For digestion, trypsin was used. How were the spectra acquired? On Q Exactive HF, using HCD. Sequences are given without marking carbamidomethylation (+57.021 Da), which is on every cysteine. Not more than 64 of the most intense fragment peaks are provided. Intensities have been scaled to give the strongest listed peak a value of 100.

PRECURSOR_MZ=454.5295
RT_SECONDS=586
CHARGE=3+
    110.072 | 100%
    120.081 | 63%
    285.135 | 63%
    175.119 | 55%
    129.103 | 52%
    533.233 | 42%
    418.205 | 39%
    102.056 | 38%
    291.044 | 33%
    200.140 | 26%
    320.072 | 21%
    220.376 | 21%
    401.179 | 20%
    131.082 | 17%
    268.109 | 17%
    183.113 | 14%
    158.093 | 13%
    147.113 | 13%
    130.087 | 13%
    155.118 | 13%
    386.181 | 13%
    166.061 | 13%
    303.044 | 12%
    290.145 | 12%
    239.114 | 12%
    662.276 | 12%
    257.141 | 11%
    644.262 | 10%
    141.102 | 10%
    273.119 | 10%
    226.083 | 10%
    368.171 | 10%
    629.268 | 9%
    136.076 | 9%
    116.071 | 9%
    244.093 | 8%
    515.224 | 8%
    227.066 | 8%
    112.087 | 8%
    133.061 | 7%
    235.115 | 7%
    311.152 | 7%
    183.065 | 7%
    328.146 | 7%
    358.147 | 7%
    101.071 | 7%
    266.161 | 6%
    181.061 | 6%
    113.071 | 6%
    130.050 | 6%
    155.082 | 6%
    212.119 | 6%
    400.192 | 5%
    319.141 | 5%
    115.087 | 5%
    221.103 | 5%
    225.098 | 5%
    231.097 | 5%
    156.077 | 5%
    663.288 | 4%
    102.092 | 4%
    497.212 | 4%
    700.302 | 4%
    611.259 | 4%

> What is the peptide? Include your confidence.
1. FHTENAEDQDR, probability 99%

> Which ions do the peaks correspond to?
175.119 = y1+, 290.145 = y2+, 418.205 = y3+, 533.233 = y4+, 662.276 = y5+, 285.135 = b2+, 386.181 = b3+, 515.224 = b4+, 629.268 = b5+, 700.302 = b6+, 158.093 = y1-NH3+, 273.119 = y2-NH3+, 400.192 = y3-H2O+, 401.179 = y3-NH3+, 644.262 = y5-H2O+, 368.171 = b3-H2O+, 497.212 = b4-H2O+, 611.259 = b5-H2O+, 257.141 = a2+, 221.103 = internal HT-H2O, 226.083 = internal EN-H2O, 231.097 = internal TE, 239.114 = internal HT, 244.093 = internal EN, 101.071 = imm(Q), 102.056 = imm(E), 110.072 = imm(H), 112.087 = imm(R-NH3), 120.081 = imm(F)

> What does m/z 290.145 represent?
Peak m/z 290.145 -> y2+: the last 2 residues (DR), charge 1+.